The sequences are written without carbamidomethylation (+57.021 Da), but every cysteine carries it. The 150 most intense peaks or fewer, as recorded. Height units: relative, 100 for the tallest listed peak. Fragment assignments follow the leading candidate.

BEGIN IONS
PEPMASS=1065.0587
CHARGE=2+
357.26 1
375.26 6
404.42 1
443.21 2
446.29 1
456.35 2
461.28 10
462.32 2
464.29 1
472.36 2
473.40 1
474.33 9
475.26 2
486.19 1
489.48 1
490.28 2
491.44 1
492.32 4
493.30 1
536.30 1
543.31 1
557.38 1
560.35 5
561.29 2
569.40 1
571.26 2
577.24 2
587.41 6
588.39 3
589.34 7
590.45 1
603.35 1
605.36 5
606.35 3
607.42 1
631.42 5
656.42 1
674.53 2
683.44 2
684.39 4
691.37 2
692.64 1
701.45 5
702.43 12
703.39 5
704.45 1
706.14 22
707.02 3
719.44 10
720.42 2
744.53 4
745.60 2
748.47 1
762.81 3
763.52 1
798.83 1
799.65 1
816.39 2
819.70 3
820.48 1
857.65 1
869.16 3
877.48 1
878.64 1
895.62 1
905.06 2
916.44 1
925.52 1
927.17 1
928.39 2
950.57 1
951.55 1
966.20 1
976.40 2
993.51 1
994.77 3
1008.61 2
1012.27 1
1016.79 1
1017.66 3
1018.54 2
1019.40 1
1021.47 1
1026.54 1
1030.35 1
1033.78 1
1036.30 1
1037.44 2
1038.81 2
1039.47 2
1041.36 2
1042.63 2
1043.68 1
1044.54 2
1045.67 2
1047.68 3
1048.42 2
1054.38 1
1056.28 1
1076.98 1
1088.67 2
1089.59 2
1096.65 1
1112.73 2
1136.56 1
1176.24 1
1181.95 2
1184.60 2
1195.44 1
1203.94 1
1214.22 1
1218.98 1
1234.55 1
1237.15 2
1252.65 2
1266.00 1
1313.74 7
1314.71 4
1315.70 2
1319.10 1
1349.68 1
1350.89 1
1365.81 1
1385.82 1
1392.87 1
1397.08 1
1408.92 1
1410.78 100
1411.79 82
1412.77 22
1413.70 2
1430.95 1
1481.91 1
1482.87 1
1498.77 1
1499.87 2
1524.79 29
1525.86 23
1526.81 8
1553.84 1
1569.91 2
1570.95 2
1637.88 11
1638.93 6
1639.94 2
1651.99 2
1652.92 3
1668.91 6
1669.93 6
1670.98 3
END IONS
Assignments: 461.28: y5; 560.35: y6 +V; 631.42: y7 +A; 744.53: y8 +L; 1017.66: y10 +CI; 1313.74: y13 +PQA; 1410.78: y14 +P; 706.14: y14(2+); 1524.79: y15 +N; 1637.88: y16 +I; 869.16: y17(2+) +V; 492.32: b5; 605.36: b6 +I; 719.44: b7 +N; 816.39: b8 +P; 1112.73: b11 +PQA; 1569.91: b15; 1668.91: b16 +V; 375.26: b4-18; 474.33: b5-18; 587.41: b6-18; 701.45: b7-18; 702.43: b7-17; 462.32: y5 13C; 493.30: b5 13C; 561.29: y6 13C; 703.39: b7-17 13C; 720.42: b7 13C; 745.60: y8 13C; 1018.54: y10 13C; 1314.71: y13 13C; 1411.79: y14 13C; 1525.86: y15 13C; 1570.95: b15 13C; 1638.93: y16 13C; 1669.93: b16 13C
Putative peptide: SFSAVINPPQACILAVGGAEK
Confidence: 0.99
Chemical formula: C94H153N25O29S | Bond coverage: 10 of 20 | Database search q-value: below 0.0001 | Order not fixed by the main ion series: S1-A4, P9-A11, C12-I13, G17-K21

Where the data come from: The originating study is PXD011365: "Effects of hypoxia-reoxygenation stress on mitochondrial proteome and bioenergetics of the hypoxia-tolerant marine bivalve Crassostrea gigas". The biological source of the sample is Magallana gigas. Conditions of this sample: material: gill mitochondria; extract: phosphoprotein-enriched mitochondrial proteins. The protein sample was treated with trypsin for digestion. Low-resolution MS/MS; allow 0.5 m/z on fragment masses.